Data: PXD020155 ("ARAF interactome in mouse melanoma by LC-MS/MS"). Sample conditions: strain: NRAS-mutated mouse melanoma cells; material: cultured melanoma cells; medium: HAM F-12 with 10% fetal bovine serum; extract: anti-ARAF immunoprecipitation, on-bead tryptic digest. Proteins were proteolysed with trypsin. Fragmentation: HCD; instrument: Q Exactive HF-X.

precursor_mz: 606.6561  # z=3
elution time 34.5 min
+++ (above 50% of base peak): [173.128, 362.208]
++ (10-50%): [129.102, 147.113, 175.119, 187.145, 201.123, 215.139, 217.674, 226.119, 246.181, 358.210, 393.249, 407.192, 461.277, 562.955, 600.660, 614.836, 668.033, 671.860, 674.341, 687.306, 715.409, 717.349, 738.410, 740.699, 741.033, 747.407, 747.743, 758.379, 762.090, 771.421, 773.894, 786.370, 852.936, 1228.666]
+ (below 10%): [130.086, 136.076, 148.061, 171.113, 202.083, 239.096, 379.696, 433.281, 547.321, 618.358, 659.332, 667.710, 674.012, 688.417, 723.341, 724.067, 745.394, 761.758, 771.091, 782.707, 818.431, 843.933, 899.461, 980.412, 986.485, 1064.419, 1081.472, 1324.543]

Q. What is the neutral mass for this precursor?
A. 1816.946 Da, which is the difference m/z − 1.00728 multiplied by 3.

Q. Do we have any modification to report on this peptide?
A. Negative.

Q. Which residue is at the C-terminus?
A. R (arginine).

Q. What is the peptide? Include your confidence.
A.
1) LGTGFNPNTLDKQKER	99%

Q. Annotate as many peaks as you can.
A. 171.11 [b2], 175.12 [y1], 600.66 [p-18^3+], 614.84 [y10^2+], 671.86 [y11^2+], 688.42 [y5], 745.39 [y12^2+], 773.89 [y13^2+], 843.93 [y15-18^2+], 852.94 [y15^2+], 1228.67 [y10]

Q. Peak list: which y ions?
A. y1, y5, y10, y11, y12, y13 and y15.

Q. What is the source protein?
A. Dedicator of cytokinesis protein 7 (Dock7, Q8R1A4), residues 134 to 149.

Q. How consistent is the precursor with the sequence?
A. The expected m/z is 606.6550, making the error +1.8 ppm.